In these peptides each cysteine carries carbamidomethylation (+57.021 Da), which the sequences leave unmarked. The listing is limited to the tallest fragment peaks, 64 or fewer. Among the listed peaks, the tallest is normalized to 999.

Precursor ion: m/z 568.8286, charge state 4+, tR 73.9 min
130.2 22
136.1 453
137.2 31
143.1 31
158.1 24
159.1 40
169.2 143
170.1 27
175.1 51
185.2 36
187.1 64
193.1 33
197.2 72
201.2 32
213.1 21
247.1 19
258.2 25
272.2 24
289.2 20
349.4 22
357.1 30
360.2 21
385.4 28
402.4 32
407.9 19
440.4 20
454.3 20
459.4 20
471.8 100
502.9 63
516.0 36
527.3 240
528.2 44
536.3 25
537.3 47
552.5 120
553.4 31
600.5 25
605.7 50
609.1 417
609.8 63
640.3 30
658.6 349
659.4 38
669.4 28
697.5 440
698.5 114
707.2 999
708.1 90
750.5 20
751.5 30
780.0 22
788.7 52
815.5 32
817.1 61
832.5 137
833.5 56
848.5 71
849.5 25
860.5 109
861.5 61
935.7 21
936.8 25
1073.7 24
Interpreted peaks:
y1 +R 175.1
y3 +GG 289.2
y7 751.5
y8 +P 848.5
y10^2+ +VR 552.5
y11^2+ +L 609.1
y12^2+ +V 658.6
y13^2+ +P 707.2
y13^3+ 471.8
y14^2+ +Y 788.7
y15^2+ +G 817.1
b5 527.3
b6 +I 640.3
b7 +G 697.5
b8 +Y 860.5
y3-17 272.2
a7 669.4
a8 832.5
imm. Y 136.1
b5 iso1 528.2
b7 iso1 698.5
y8 iso1 849.5
b8 iso1 861.5
Peptide candidates:
- RIAADIGYPVLVRPSYVLGGR - 99%
Calculated monoisotopic mass: 2271.2852 Da; Cleavages seen: 11 of 20; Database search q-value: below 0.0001; Protein's organism: Mycolicibacterium smegmatis; Observed mass: 2271.285 Da; Order taken from the database: R1-D5, V12-R13, S15-L18

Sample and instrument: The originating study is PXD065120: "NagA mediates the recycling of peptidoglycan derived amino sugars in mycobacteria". The origin of the sample is Mycolicibacterium smegmatis. Experimental condition: material: whole cells; medium: Middlebrook 7H9; time: mid-exponential phase (OD600 0.8); genotype: wild type. Protein digestion was performed with trypsin. Tandem mass spectra were obtained on Orbitrap Fusion. Fragment masses are of low resolution, good to about 0.5 m/z.